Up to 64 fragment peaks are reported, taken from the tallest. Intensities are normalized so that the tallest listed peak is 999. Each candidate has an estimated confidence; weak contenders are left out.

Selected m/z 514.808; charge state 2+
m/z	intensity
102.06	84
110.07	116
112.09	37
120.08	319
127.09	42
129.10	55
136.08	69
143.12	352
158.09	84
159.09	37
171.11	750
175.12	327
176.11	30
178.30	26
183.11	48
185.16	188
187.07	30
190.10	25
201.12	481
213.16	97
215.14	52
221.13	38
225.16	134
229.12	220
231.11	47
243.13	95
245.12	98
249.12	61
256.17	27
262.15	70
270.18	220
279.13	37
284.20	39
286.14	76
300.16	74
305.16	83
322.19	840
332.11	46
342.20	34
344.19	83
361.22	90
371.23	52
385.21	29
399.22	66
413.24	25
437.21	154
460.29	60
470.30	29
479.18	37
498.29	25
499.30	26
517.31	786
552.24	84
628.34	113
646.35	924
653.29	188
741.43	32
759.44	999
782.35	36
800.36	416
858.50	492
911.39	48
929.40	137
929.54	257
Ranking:
1) VAVLEGVVSR: secure
Modifications: none | Theoretical neutral mass: 1027.6026 Da | Protein: Uncharacterized protein (O3P69_011839, A0AAW0SH12) | Location: 157-166 | Species: Scylla paramamosain | Neutral mass: 1027.601 Da | Stretches of unproven order: none
Peak labels:
102.06	84	imm E
110.07	116	none
112.09	37	imm R-NH3
120.08	319	none
127.09	42	none
129.10	55	none
136.08	69	none
143.12	352	a2
158.09	84	y1-NH3
159.09	37	none
171.11	750	b2
175.12	327	y1
176.11	30	none
178.30	26	none
183.11	48	none
185.16	188	internal-VL-CO
187.07	30	internal-EG
190.10	25	none
201.12	481	none
213.16	97	internal-VL
215.14	52	internal-LE-CO
221.13	38	none
225.16	134	none
229.12	220	none
231.11	47	none
243.13	95	internal-LE
245.12	98	y2-NH3
249.12	61	none
256.17	27	internal-GVV
262.15	70	y2
270.18	220	b3
279.13	37	none
284.20	39	internal-AVL
286.14	76	internal-EGV
300.16	74	internal-LEG
305.16	83	none
322.19	840	none
332.11	46	none
342.20	34	internal-VLE
344.19	83	y3-NH3
361.22	90	y3
371.23	52	none
385.21	29	internal-EGVV
399.22	66	internal-VLEG
413.24	25	internal-AVLE
437.21	154	none
460.29	60	y4
470.30	29	none
479.18	37	none
498.29	25	none
499.30	26	y5-H2O
517.31	786	y5
552.24	84	none
628.34	113	y6-H2O
646.35	924	y6
653.29	188	none
741.43	32	y7-H2O
759.44	999	y7
782.35	36	none
800.36	416	none
858.50	492	y8
911.39	48	none
929.40	137	none
929.54	257	y9

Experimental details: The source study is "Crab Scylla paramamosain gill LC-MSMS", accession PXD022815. Sample source (organism): Scylla paramamosain. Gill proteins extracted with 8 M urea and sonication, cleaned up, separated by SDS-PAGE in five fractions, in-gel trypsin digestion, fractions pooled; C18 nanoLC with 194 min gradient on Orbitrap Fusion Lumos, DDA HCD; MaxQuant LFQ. Digestion of the proteins employed trypsin. Spectra were acquired by HCD fragmentation; the instrument was Orbitrap Fusion Lumos.